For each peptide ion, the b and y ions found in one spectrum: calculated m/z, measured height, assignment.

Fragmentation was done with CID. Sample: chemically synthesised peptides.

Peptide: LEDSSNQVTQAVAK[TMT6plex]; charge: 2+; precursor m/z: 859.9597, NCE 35
(358.161 : 5) <b3>
(376.276 : 44) <y1>
(445.193 : 2) <b4>
(447.313 : 100) <y2>
(473.300 : 1) <y7++>
(532.225 : 3) <b5>
(546.381 : 46) <y3>
(594.351 : 1) <y9++>
(617.418 : 49) <y4>
(637.867 : 1) <y10++>
(646.268 : 5) <b6>
(681.383 : 14) <y11++>
(738.896 : 15) <y12++>
(745.477 : 29) <y5>
(774.326 : 14) <b7>
(803.418 : 4) <y13++>
(846.525 : 74) <y6>
(873.395 : 11) <b8>
(945.593 : 34) <y7>
(974.443 : 6) <b9>
(1073.652 : 14) <y8>
(1102.501 : 15) <b10>
(1173.538 : 15) <b11>
(1187.695 : 11) <y9>
(1272.607 : 42) <b12>
(1274.727 : 6) <y10>
(1343.644 : 20) <b13>
(1361.759 : 4) <y11>
(1476.786 : 1) <y12>

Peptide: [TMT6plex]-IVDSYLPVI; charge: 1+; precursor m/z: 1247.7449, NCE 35
(442.323 : 3) <b2>
(557.350 : 17) <b3>
(644.382 : 10) <b4>
(806.429 : 1) <y7>
(807.445 : 47) <b5>
(920.529 : 100) <b6>
(1017.582 : 5) <b7>
(1116.650 : 19) <b8>

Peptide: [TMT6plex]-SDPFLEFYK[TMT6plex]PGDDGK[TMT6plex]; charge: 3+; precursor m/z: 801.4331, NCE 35
(317.202 : 5) <b1>
(360.690 : 6) <y5++>
(376.276 : 14) <y1>
(432.229 : 87) <b2>
(433.297 : 68) <y2>
(529.282 : 4) <b3>
(548.324 : 47) <y3>
(587.845 : 30) <y7++>
(663.351 : 13) <y4>
(669.377 : 12) <y8++>
(676.350 : 5) <b4>
(720.373 : 8) <y5>
(742.911 : 34) <y9++>
(789.434 : 8) <b5>
(793.437 : 53) <b9++>
(807.432 : 2) <y10++>
(817.425 : 54) <y6>
(841.963 : 3) <b10++>
(863.974 : 4) <y11++>
(870.474 : 5) <b11++>
(918.477 : 15) <b6>
(927.988 : 82) <b12++>
(937.509 : 4) <y12++>
(985.501 : 40) <b13++>
(986.035 : 100) <y13++>
(1014.012 : 13) <b14++>
(1043.548 : 6) <y14++>
(1065.545 : 6) <b7>
(1174.683 : 4) <y7>
(1228.609 : 6) <b8>
(1337.747 : 1) <y8>
(1484.815 : 1) <y9>
(1585.867 : 2) <b9>

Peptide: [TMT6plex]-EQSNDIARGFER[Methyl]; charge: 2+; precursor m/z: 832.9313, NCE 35
(359.213 : 5) <b1>
(431.748 : 3) <y7++>
(487.271 : 4) <b2>
(522.267 : 8) <y4>
(546.283 : 2) <y9++>
(572.301 : 3) <b8++>
(574.303 : 3) <b3>
(589.799 : 1) <y10++>
(653.829 : 17) <y11++>
(674.346 : 12) <b10++>
(678.368 : 1) <y5>
(688.346 : 5) <b4>
(738.868 : 25) <b11++>
(749.405 : 3) <y6>
(803.373 : 100) <b5>
(862.489 : 33) <y7>
(916.457 : 5) <b6>
(977.516 : 3) <y8>
(987.494 : 4) <b7>
(1091.559 : 1) <y9>
(1143.596 : 6) <b8>
(1178.591 : 1) <y10>
(1306.650 : 1) <y11>
(1347.685 : 2) <b10>
(1476.728 : 23) <b11>

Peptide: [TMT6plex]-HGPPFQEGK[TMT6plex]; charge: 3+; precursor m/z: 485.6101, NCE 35
(184.118 : 1) <b1++>
(212.629 : 2) <b2++>
(217.152 : 2) <y2++>
(261.155 : 26) <b3++>
(281.674 : 1) <y3++>
(309.682 : 7) <b4++>
(345.703 : 8) <y4++>
(367.229 : 18) <b1>
(376.276 : 23) <y1>
(383.216 : 23) <b5++>
(419.237 : 3) <y5++>
(424.251 : 30) <b2>
(433.297 : 100) <y2>
(447.245 : 75) <b6++>
(467.763 : 35) <y6++>
(511.766 : 43) <b7++>
(516.290 : 19) <y7++>
(521.303 : 10) <b3>
(540.277 : 12) <b8++>
(544.801 : 16) <y8++>
(562.340 : 74) <y3>
(618.356 : 2) <b4>
(690.398 : 22) <y4>
(765.424 : 28) <b5>
(837.467 : 4) <y5>
(893.483 : 3) <b6>
(934.520 : 3) <y6>